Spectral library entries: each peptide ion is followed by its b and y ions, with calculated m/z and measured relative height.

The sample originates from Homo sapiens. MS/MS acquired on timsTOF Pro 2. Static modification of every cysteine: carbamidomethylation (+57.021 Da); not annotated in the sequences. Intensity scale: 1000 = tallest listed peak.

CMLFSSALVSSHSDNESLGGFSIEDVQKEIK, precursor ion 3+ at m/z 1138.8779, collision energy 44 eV
552.231 ... 1000 b4
639.263 ... 673 b5
983.438 ... 615 b18 2+
1009.485 ... 711 b9
1096.517 ... 385 b10
1116.543 ... 769 y20 2+
1183.549 ... 769 b11
1203.575 ... 789 y22 2+
1432.201 ... 856 y27 2+
1505.736 ... 827 y28 2+
1562.278 ... 779 y29 2+

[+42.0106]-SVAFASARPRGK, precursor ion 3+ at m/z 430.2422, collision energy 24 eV
421.751 ... 637 y8 2+
457.288 ... 344 y4
495.286 ... 907 y9 2+
530.804 ... 1000 y10 2+
580.338 ... 284 y11 2+
842.495 ... 219 y8

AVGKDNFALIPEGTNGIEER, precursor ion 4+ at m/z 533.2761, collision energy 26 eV
607.804 ... 1000 y11 2+
628.338 ... 645 b12 2+
664.346 ... 672 y12 2+
803.405 ... 59 b8
916.489 ... 419 b9
1214.601 ... 473 y11

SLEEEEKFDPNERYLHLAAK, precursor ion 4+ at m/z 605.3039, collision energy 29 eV
201.123 ... 348 b2
289.187 ... 277 y3
330.166 ... 217 b3
402.271 ... 241 y4
607.836 ... 250 y10 2+
656.362 ... 1000 y11 2+
713.875 ... 294 y12 2+
717.294 ... 221 b6
787.410 ... 219 y13 2+
815.477 ... 139 y7
851.457 ... 209 y14 2+
915.979 ... 290 y15 2+
940.439 ... 236 b15 2+
980.500 ... 83 y16 2+
1107.484 ... 153 b9